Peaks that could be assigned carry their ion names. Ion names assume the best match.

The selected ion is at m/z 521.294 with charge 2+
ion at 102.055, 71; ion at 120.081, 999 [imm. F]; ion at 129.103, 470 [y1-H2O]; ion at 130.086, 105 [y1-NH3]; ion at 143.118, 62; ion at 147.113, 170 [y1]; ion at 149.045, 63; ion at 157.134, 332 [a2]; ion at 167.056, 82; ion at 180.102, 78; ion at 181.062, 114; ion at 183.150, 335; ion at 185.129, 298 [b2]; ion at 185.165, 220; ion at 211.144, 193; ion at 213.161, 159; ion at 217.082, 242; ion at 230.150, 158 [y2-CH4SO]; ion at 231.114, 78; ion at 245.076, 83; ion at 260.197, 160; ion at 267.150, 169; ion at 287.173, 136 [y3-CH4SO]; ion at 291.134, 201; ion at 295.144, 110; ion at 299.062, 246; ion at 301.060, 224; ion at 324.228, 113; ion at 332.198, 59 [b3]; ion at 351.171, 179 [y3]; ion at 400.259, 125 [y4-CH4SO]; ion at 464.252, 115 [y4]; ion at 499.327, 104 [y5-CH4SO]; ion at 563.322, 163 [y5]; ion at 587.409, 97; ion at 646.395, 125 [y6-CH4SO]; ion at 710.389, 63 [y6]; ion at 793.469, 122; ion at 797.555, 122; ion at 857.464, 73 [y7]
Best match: LAFFVLGM(ox)K, probability 99%
Molecular formula: C51H80N10O11S
Explained intensity: 52%
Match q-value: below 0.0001
Source protein: Recombination protein RecR (recR, P24277)
Residues: 28-36

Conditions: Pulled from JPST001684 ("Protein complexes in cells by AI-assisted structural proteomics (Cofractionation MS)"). Taxonomy: Bacillus subtilis subsp. subtilis str. 168. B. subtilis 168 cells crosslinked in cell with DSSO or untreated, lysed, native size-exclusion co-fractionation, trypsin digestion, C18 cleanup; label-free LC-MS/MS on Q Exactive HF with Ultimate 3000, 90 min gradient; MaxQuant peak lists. The protease here was trypsin.